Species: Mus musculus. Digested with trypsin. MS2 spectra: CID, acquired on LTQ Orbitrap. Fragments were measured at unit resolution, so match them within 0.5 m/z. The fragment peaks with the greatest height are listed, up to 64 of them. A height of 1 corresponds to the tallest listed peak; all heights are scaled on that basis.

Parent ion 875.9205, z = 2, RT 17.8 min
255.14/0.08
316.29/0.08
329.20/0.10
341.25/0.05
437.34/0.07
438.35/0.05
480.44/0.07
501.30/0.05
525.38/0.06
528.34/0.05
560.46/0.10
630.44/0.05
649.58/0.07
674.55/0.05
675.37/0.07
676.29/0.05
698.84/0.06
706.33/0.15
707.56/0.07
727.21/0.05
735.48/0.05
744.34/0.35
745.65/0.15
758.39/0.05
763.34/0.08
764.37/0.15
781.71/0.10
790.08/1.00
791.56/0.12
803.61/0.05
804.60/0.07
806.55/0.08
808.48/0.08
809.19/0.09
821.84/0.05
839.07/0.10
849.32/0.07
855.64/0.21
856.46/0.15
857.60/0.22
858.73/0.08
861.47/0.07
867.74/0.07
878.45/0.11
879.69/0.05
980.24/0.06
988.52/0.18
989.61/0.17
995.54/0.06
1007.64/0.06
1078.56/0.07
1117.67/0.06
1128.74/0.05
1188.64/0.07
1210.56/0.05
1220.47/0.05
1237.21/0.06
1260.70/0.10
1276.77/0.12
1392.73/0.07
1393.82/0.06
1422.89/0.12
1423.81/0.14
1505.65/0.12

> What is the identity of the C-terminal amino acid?
The residue is arginine (R).

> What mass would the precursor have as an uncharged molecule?
1749.826 Da, from (m/z − 1.00728) × 2.

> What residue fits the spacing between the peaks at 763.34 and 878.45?
Here the gap is 115.11, a match for aspartate (D) with its residue mass of 115.03.

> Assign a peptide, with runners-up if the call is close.
(+57.02)-DRFSAEDEALSNIAR
Confidence in the match: 85%
Alternatives: n/a

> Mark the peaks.
329.20: b2+, 341.25: y3-H2O+, 437.34: y8++, 560.46: y5+, 735.48: a6+, 744.34: y7+, 763.34: b6+, 790.08: y14++, 855.64: y8-H2O+, 856.46: y8-H2O+ M+1, 861.47: b7-NH3+, 878.45: b7+, 988.52: y9+, 1078.56: b9+, 1117.67: y10+, 1188.64: y11+, 1260.70: b11-H2O+, 1392.73: b12+, 1393.82: b12+ M+1, 1422.89: y13+, 1505.65: b13+

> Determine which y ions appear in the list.
y5, y7, y8, y9, y10, y11, y13 and y14.

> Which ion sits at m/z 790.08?
For m/z 790.08, the assignment is y14++: the last 14 residues (RFSAEDEALSNIAR), charge 2+.

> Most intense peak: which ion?
What appears at m/z 790.08 is y14++, namely the last 14 residues (RFSAEDEALSNIAR), charge 2+.

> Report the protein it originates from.
Leucine-rich repeat flightless-interacting protein 2 (Lrrfip2, Q91WK0), residues 15 to 29.